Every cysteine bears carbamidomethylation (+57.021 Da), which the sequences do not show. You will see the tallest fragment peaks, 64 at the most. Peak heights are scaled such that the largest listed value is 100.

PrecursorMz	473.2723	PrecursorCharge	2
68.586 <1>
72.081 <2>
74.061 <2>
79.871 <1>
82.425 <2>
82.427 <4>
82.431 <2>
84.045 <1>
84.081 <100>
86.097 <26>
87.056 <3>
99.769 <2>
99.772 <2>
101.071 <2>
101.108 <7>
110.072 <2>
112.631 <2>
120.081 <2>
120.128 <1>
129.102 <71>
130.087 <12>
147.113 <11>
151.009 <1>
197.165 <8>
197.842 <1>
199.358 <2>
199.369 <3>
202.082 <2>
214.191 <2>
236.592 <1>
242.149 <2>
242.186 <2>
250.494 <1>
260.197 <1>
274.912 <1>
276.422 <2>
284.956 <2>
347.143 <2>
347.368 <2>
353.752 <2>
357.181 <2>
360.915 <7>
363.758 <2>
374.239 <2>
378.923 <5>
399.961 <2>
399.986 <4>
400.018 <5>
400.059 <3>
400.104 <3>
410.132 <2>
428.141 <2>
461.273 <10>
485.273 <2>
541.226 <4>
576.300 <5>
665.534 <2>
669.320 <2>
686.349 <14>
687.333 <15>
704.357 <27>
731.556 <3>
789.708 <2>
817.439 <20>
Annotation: 84.05 (Q-17 immonium), 84.08 (K-17 immonium), 86.10 (L/I immonium), 87.06 (N immonium), 101.07 (Q immonium), 101.11 (a1), 129.10 (y1-18), 130.09 (y1-17), 147.11 (y1), 214.19 (a2), 242.19 (b2), 260.20 (y2), 374.24 (y3), 461.27 (y4), 485.27 (b4), 576.30 (y5), 669.32 (b6-17), 686.35 (b6), 687.33 (y6-17), 704.36 (y6), 817.44 (y7)
Proposed peptides:
* KIQDSNLK [near certain]
Theoretical neutral mass: 944.5291 Da
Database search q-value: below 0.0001
Neutral mass: 944.530 Da

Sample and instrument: Sampled organism(s): Schistosoma mansoni. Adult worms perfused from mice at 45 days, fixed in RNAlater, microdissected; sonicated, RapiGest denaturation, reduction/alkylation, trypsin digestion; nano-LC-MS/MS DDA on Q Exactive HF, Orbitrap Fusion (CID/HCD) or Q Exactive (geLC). Sample conditions: material: esophageal fragment; time: adult, 45 days after mouse infection. Digest: trypsin.